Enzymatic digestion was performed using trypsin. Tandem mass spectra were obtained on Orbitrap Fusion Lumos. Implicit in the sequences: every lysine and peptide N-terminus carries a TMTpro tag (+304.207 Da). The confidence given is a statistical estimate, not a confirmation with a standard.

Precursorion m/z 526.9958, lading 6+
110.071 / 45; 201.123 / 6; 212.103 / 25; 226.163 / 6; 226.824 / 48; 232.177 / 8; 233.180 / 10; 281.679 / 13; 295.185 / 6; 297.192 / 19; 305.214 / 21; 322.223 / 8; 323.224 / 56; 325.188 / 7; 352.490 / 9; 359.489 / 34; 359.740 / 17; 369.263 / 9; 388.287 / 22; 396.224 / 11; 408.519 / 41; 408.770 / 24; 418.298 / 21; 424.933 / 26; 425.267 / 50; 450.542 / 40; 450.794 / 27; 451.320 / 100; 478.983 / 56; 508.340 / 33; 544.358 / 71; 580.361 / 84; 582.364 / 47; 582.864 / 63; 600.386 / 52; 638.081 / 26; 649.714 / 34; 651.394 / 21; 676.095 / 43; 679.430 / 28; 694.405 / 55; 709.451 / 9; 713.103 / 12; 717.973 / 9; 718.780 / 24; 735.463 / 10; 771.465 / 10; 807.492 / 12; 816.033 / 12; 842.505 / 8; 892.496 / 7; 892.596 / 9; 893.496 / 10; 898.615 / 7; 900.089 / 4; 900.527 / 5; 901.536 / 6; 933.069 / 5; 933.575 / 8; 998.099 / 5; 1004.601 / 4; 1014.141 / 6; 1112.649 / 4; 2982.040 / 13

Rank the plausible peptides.
* KHQKPVPALNQPGGIVEK 0.99

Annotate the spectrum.
mz,ion
451.32,y1
580.36,y2
544.36,b6(3+)
478.98,b4(3+)
600.39,b8(3+)
425.27,y5(2+)
110.07,H immonium
676.10,b10(3+)
679.43,y3
638.08,b9(3+)
212.10,internal PGG
718.78,b11(3+)
305.21,whole tag
281.68,y2-H2O(2+)
816.03,b6(2+)
396.22,internal PALN
717.97,b4(2+)
709.45,b4-NH3(2+)
369.26,b1(2+)
325.19,internal PGGI
226.16,y1(2+)

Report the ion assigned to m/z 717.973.
The signal at m/z 717.973 corresponds to b4(2+), namely the first 4 residues (KHQK), charge 2+.

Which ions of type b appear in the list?
b1, b4, b6, b8, b9, b10 and b11.